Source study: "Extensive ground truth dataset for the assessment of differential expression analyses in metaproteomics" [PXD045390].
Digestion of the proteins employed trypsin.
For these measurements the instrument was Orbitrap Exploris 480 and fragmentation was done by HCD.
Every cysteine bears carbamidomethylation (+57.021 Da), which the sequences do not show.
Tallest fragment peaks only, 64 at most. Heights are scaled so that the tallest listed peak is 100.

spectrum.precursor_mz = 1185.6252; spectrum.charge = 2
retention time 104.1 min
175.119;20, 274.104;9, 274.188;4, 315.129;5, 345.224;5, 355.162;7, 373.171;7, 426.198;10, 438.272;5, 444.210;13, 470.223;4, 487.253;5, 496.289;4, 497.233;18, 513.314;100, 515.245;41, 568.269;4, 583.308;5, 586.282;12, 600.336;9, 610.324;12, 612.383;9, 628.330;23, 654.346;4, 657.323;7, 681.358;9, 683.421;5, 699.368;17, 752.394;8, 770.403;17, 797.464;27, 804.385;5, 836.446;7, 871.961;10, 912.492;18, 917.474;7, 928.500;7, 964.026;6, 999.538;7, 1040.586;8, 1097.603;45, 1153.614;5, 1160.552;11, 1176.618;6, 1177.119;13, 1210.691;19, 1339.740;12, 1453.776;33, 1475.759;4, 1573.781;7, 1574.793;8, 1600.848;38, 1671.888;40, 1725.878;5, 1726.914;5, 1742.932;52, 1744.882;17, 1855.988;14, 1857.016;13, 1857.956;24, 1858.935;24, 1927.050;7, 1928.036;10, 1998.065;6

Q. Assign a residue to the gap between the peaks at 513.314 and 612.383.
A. Observed 99.069, residue mass 99.068, matched to valine (V).

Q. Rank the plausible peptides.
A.
- GDTVAAIAAFNEIGKDNAVPAAVR (secure)

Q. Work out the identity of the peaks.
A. 175.119 is y1 | 274.104 is b3 | 274.188 is y2 | 345.224 is y3 | 355.162 is b4-H2O | 373.171 is b4 | 426.198 is b5-H2O | 444.210 is b5 | 487.253 is a6 | 496.289 is y5-NH3 | 497.233 is b6-H2O | 513.314 is y5 | 515.245 is b6 | 600.336 is a7 | 610.324 is b7-H2O | 612.383 is y6 | 628.330 is b7 | 681.358 is b8-H2O | 683.421 is y7 | 699.368 is b8 | 752.394 is b9-H2O | 770.403 is b9 | 797.464 is y8 | 836.446 is y16(2+) | 871.961 is y17(2+) | 912.492 is y9 | 917.474 is b10 | 928.500 is y18(2+) | 964.026 is y19(2+) | 999.538 is y20(2+) | 1040.586 is y10 | 1097.603 is y11 | 1160.552 is b12 | 1176.618 is precursor-H2O(2+) | 1177.119 is precursor-NH3(2+) | 1210.691 is y12 | 1339.740 is y13 | 1453.776 is y14 | 1573.781 is b16 | 1574.793 is b16 13C | 1600.848 is y15 | 1671.888 is y16 | 1725.878 is y17-NH3 | 1742.932 is y17 | 1855.988 is y18 | 1857.956 is b19 | 1927.050 is y19 | 1998.065 is y20

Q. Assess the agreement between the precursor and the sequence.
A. Computed m/z 1185.6242, giving +0.8 ppm error.